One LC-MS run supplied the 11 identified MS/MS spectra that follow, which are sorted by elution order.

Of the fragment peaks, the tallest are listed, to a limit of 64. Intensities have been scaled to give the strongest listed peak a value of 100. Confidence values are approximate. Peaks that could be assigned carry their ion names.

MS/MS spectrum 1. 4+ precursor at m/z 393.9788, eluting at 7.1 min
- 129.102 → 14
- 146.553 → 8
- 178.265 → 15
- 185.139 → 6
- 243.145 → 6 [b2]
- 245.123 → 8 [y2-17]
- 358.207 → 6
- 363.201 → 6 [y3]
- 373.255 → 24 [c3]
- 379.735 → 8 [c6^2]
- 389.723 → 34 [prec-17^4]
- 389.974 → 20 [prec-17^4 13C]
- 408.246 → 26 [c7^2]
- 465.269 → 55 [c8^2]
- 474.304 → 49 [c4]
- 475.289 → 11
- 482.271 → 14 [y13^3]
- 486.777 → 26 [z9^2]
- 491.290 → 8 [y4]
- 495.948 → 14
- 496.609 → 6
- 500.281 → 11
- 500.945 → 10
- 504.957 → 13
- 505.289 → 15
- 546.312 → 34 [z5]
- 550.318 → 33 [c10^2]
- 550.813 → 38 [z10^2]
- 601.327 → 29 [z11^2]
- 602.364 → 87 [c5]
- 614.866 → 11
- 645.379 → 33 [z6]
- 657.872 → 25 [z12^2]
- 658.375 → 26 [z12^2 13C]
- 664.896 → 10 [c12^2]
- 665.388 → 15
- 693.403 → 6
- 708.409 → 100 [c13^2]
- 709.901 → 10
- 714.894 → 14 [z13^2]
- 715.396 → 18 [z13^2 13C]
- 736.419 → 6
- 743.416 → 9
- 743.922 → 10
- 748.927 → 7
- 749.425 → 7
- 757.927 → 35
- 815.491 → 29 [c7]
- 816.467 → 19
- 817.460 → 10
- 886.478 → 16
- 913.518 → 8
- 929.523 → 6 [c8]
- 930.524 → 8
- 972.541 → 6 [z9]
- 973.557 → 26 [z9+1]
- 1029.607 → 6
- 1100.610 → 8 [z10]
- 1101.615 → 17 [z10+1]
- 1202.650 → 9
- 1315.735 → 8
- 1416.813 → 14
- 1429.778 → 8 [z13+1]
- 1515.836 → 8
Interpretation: KNITQRGNVAKTSR, probability 99%
Chemical formula: C64H117N25O21 | Theoretical neutral mass: 1571.8856 Da | Share of listed intensity explained: 70% | Protein: Stress-associated endoplasmic reticulum protein 1 (SERP1, Q9Y6X1)

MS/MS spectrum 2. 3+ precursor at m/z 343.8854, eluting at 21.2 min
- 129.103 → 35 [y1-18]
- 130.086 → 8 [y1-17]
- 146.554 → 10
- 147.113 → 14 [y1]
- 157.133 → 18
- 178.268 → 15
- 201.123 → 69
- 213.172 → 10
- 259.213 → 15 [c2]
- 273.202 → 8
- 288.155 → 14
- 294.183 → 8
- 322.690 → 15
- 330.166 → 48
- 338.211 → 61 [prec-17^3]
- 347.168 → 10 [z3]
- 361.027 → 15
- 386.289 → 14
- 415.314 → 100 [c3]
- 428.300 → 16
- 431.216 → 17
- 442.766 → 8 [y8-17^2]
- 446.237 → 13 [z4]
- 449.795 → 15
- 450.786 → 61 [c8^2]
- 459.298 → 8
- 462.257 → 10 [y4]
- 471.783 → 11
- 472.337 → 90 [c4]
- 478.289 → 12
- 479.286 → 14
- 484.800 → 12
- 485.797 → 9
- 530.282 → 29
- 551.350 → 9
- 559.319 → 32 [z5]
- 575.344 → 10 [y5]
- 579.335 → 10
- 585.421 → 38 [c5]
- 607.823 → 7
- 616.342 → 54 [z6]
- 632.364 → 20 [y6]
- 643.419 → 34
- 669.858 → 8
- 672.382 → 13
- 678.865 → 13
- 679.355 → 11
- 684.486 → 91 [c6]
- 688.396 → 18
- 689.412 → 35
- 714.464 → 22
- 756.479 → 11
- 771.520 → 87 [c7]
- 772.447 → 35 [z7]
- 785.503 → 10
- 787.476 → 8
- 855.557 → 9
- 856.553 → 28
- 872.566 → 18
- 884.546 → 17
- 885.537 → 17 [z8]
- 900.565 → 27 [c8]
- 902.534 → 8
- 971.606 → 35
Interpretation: KLRGIVSEK, probability 99%
Chemical formula: C45H84N14O13 | Theoretical neutral mass: 1028.6342 Da | Share of listed intensity explained: 54% | Protein: Centromere-associated protein E (CENPE, Q02224)

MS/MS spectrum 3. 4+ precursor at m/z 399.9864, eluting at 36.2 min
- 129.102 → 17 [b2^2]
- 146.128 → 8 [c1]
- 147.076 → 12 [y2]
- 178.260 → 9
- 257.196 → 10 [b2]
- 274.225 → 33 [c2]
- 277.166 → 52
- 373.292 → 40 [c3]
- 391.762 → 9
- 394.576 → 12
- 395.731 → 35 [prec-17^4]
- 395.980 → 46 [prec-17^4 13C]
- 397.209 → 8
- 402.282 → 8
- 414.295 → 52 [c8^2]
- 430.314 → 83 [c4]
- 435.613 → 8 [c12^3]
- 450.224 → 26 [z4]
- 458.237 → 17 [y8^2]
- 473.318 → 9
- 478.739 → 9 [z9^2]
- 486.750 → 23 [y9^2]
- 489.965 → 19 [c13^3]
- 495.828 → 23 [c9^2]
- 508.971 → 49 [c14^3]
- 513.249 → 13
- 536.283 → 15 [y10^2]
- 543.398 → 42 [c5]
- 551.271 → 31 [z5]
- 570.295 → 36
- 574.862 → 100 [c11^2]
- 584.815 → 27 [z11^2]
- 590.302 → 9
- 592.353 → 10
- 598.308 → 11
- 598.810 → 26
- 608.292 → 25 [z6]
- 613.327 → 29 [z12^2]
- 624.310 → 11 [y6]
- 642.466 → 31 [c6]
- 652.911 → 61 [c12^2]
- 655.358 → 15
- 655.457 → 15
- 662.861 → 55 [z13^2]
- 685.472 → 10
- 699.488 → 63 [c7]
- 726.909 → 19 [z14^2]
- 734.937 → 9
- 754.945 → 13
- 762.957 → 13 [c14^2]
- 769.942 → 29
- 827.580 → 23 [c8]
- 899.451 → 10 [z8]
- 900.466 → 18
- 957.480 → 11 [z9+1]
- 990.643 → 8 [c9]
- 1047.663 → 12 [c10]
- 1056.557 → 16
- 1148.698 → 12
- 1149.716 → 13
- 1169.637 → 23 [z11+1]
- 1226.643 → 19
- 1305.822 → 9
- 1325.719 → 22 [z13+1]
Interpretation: KKVGIVGKYGTRYGA, probability 99%
Chemical formula: C73H121N21O19 | Theoretical neutral mass: 1595.9148 Da | Share of listed intensity explained: 75% | Protein: Large ribosomal subunit protein eL43 (RPL37A, P61513)

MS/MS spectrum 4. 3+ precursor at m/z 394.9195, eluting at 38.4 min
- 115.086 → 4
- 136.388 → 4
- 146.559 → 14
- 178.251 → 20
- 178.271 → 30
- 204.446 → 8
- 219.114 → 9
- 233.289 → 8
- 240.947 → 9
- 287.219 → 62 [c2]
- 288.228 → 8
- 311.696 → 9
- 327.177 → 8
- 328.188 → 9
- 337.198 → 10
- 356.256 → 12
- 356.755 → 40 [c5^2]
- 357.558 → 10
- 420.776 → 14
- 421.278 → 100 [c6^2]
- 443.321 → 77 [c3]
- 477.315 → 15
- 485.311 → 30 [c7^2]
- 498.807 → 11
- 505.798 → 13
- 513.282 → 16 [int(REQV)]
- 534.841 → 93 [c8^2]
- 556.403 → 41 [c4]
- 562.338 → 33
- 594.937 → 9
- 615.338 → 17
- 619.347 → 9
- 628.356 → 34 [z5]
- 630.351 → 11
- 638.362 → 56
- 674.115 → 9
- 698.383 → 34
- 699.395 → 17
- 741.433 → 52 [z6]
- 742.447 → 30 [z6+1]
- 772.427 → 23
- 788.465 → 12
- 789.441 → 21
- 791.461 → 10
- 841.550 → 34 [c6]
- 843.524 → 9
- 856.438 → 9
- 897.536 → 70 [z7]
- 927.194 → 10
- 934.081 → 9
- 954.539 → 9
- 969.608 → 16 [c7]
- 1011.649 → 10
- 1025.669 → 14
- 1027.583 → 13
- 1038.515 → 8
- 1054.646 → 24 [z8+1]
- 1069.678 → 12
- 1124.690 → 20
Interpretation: LRRLREQVL, probability 99%
Chemical formula: C51H95N19O13 | Theoretical neutral mass: 1181.7357 Da | Share of listed intensity explained: 54% | Protein: Chromodomain-helicase-DNA-binding protein 8 (CHD8, Q9HCK8)

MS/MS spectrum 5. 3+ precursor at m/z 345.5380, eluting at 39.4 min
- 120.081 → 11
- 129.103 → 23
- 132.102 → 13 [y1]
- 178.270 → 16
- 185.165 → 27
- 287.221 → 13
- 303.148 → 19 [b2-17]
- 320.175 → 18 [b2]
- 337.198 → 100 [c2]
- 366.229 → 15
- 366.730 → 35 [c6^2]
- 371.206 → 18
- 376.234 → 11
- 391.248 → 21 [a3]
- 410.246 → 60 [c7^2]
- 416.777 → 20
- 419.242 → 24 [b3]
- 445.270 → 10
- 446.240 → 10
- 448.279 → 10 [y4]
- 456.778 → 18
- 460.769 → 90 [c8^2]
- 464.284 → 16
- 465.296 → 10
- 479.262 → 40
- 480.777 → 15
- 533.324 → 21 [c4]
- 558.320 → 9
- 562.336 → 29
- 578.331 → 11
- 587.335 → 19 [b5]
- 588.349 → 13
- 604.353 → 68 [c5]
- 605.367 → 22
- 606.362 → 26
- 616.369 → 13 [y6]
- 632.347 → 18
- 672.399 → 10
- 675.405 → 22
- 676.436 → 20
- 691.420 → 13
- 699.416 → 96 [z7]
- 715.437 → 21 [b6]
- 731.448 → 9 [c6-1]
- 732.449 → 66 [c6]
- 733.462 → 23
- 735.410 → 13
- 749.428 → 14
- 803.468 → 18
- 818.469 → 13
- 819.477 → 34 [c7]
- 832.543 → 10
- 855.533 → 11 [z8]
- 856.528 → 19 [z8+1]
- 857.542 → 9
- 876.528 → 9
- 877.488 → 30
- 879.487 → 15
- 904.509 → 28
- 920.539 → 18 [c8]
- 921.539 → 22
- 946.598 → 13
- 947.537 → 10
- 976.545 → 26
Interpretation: YRVPAKSTL, probability 99%
Chemical formula: C47H79N13O13 | Theoretical neutral mass: 1033.5920 Da | Share of listed intensity explained: 52% | Protein: Tetratricopeptide repeat protein 4 (TTC4, O95801)

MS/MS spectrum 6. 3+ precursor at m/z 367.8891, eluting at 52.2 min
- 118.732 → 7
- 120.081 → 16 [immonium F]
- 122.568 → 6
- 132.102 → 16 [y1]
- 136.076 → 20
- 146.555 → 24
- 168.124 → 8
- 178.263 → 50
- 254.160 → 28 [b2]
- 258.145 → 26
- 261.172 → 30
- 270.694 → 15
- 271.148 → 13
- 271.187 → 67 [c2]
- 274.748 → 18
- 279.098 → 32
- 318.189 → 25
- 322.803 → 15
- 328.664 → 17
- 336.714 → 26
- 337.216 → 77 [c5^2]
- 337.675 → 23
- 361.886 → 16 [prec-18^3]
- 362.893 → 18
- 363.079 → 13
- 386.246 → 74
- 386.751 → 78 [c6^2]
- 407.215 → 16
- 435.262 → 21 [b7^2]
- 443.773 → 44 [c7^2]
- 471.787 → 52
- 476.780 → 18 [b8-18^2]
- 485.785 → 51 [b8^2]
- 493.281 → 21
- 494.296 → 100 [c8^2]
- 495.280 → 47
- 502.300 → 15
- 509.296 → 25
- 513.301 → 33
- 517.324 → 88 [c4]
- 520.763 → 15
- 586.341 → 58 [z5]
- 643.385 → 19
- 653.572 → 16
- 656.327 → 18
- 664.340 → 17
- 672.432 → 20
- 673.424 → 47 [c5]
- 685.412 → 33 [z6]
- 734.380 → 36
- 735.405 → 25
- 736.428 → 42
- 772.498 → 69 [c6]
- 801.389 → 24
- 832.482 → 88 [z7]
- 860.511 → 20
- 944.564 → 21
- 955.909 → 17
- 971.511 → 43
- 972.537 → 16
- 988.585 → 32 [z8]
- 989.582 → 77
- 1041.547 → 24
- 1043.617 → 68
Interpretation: PRFVRVNTL, probability 99%
Chemical formula: C50H84N16O12 | Theoretical neutral mass: 1100.6455 Da | Share of listed intensity explained: 44% | Protein: 28S rRNA (cytosine-C(5))-methyltransferase (NSUN5, Q96P11)

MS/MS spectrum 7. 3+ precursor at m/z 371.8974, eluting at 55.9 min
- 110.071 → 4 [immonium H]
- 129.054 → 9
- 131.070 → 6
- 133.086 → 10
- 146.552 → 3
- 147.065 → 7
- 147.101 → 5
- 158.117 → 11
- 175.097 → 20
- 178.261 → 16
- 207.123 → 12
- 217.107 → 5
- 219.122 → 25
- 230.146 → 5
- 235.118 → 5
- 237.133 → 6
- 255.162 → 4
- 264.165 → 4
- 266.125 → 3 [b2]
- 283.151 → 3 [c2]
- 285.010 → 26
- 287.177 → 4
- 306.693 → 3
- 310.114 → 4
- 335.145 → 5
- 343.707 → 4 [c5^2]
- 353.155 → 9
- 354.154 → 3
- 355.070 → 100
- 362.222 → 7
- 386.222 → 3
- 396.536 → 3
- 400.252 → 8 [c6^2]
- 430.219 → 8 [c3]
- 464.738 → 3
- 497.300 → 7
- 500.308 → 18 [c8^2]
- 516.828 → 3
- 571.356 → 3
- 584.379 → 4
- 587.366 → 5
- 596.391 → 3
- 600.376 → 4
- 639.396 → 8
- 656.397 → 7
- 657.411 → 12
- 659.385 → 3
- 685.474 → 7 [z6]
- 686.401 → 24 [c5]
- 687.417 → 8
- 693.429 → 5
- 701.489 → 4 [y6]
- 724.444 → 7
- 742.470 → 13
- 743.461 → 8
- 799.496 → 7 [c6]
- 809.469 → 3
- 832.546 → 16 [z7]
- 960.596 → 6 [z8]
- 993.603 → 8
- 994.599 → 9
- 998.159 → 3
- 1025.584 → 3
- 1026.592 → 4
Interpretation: HQFKKLLSL, probability 99%
Chemical formula: C53H88N14O12 | Theoretical neutral mass: 1112.6706 Da | Share of listed intensity explained: 20% | Protein: BLOC-2 complex member HPS5 (HPS5, Q9UPZ3)

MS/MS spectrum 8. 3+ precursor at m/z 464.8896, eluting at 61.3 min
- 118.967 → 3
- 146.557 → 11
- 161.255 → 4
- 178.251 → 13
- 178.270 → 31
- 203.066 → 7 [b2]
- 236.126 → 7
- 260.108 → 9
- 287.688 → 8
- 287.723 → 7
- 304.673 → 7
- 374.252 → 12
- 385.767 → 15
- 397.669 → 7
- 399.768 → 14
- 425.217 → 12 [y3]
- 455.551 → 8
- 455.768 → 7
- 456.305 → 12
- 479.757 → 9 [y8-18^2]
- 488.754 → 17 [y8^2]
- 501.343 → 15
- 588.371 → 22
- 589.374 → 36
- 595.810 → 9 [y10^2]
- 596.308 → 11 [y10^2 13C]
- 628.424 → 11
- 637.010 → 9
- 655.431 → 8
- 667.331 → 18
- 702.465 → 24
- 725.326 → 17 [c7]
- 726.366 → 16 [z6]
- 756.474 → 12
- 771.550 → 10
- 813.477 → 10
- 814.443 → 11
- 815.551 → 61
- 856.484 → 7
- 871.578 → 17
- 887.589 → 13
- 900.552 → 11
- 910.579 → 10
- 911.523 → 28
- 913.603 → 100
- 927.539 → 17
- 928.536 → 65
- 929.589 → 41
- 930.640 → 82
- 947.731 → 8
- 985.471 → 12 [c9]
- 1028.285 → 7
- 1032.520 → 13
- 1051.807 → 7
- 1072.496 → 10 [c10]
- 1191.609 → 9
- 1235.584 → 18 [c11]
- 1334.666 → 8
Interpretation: DSVDPHGFISYR, probability 90%
Chemical formula: C62H89N17O20 | Theoretical neutral mass: 1391.6470 Da | Share of listed intensity explained: 14% | Protein: Mitochondrial import inner membrane translocase subunit TIM50 (TIMM50, Q3ZCQ8)

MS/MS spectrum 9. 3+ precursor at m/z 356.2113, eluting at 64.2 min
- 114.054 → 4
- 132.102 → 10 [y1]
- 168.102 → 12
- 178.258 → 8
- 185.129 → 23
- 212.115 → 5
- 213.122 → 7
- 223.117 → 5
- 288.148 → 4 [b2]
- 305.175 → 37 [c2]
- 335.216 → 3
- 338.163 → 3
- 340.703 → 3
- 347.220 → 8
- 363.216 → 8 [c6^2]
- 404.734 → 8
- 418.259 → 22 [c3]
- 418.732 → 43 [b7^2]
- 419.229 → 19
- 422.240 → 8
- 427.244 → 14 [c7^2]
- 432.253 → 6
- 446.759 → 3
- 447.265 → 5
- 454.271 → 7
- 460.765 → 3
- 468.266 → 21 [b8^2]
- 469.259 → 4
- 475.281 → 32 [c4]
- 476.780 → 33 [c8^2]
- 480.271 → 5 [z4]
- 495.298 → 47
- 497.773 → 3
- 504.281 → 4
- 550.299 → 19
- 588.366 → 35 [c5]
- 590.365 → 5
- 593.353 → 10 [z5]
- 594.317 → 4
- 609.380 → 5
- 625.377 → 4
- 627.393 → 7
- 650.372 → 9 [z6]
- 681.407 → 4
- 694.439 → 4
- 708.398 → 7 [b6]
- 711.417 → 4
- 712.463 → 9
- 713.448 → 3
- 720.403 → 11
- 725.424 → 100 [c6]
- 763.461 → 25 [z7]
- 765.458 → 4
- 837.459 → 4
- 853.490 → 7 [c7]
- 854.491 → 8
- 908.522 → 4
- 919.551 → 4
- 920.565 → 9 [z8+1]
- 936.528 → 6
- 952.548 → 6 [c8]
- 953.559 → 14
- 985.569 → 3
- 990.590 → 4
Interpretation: MRLGLHQVL, probability 99%
Chemical formula: C47H83N15O11S | Theoretical neutral mass: 1065.6117 Da | Share of listed intensity explained: 57% | Protein: Protein diaphanous homolog 1 (DIAPH1, O60610)

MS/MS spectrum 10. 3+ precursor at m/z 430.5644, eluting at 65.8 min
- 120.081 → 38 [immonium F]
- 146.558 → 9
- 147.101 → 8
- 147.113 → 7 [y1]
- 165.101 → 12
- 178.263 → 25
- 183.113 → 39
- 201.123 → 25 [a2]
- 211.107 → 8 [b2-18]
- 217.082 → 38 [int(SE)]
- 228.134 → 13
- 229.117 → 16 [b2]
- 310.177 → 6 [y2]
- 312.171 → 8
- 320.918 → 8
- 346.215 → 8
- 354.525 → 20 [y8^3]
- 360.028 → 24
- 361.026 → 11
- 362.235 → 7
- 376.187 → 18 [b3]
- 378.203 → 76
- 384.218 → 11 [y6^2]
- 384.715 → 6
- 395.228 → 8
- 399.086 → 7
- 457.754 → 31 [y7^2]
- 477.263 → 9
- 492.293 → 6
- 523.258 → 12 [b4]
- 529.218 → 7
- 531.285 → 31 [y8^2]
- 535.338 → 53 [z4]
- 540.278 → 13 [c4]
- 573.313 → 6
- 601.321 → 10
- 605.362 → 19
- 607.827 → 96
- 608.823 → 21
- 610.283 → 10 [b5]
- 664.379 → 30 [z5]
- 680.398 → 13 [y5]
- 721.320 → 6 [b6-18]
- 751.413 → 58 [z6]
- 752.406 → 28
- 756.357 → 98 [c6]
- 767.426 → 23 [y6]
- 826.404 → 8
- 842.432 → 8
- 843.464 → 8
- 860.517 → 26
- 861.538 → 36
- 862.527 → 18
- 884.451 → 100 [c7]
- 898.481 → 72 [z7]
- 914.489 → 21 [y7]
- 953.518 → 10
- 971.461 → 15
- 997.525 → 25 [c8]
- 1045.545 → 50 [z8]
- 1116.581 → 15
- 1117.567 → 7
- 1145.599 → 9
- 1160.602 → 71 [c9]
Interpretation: EVFFSEKIYK, probability 99%
Chemical formula: C63H92N12O17 | Theoretical neutral mass: 1288.6703 Da | Share of listed intensity explained: 59% | Protein: Proteasome subunit alpha type-4 (PSMA4, P25789)

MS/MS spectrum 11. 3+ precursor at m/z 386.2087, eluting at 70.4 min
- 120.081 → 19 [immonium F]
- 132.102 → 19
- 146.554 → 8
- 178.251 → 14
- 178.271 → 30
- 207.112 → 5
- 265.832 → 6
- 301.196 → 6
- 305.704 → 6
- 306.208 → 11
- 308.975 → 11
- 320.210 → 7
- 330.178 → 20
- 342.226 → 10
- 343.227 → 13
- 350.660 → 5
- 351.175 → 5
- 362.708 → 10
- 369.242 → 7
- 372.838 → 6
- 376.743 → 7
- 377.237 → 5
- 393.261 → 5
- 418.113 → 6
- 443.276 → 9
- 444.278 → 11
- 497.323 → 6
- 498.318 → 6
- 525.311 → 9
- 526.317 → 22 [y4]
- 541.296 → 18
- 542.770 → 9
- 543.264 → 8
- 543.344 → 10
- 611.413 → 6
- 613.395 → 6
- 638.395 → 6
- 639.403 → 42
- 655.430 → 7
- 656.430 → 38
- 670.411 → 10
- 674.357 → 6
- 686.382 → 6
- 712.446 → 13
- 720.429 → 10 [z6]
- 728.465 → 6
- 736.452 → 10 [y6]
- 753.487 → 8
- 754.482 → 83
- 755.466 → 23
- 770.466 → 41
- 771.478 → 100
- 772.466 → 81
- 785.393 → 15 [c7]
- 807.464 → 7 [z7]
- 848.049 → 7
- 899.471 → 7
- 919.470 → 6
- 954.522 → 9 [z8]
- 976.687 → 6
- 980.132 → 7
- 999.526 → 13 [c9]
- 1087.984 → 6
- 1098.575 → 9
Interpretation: EGFSLPHLTR, probability 90%
Chemical formula: C52H81N15O15 | Theoretical neutral mass: 1155.6037 Da | Share of listed intensity explained: 11% | Protein: Actin-related protein 2 (ACTR2, P61160)

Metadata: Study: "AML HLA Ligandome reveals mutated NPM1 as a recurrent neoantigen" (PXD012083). This one is from Homo sapiens. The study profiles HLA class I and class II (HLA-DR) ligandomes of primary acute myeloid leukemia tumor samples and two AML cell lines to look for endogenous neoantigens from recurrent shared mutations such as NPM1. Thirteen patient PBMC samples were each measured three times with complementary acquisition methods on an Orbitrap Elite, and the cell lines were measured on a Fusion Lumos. Sample conditions: clinical group: acute myeloid leukemia; extract: HLA-bound peptides (immunoprecipitation). Measurement was carried out with no protease digestion. Dissociation method: EThcD.